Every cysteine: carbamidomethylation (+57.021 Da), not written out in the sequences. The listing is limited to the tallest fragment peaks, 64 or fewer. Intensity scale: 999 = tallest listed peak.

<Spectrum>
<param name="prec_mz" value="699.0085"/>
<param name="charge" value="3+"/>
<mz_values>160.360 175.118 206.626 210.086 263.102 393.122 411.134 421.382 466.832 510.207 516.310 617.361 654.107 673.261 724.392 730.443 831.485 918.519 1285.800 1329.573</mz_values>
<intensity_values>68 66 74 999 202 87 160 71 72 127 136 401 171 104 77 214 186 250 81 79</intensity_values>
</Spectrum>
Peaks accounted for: 175.118 -> y1 +R; 516.310 -> y4 +EIV; 617.361 -> y5 +T; 730.443 -> y6 +L; 831.485 -> y7 +T; 918.519 -> y8 +S; 411.134 -> b3 +CSY; 510.207 -> b4 +V; 673.261 -> b5 +Y; 393.122 -> b3-H2O; 263.102 -> FD internal
Peptide call: CSYVYIFDESTLTEIVR (prob. 99%)
Chemical formula: C94H143N21O31S | Monoisotopic mass: 2093.9980 Da | Intensity explained: 53% | Backbone bonds with an ion: 9 of 16 | Precursor neutral mass: 2094.004 Da

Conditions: Origin (species): Plasmodium berghei anka. The peptides were measured on Q Exactive HF.